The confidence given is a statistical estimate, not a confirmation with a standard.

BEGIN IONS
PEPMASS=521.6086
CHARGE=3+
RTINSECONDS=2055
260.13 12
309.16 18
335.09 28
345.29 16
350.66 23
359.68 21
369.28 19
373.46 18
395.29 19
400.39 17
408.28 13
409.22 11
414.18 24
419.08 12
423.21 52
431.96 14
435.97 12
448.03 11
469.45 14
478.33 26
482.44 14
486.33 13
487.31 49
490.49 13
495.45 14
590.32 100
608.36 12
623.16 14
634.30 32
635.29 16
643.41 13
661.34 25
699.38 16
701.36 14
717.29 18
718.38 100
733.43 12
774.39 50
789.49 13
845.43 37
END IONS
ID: KTTASGDLAQAPGAFK 0.90
Modified residues: none; Chemical formula: C68H111N19O23; Precursor mass error: -3.9 ppm; Matched intensity: 57%; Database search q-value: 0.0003; From protein: Microtubule-associated protein (Map2, G3UZJ2); Location: 23-38; Protein's organism: Mus musculus
Peak labels: {"260.13": "y5 2+", "359.68": "y7 2+", "395.29": "y8 2+", "414.18": "b9-H2O 2+", "423.21": "b9 2+", "478.33": "b10-H2O 2+", "487.31": "b10 2+", "590.32": "y6", "661.34": "b7", "701.36": "y7-NH3", "718.38": "y7", "774.39": "b8", "789.49": "y8", "845.43": "b9"}

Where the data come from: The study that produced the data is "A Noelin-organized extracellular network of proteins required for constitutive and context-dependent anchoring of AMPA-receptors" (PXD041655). Species listed for the study: Mus musculus and Rattus norvegicus. The sample: method: Orbitrap Elite, nanoLC-MS/MS, CID top-10, positive; genotype: wild type; treatment: affinity purification with anti-GluA1-4 antibody mix. The sample was digested using trypsin. Fragmentation technique: CID. The fragment scans are low resolution (about ±0.5 m/z).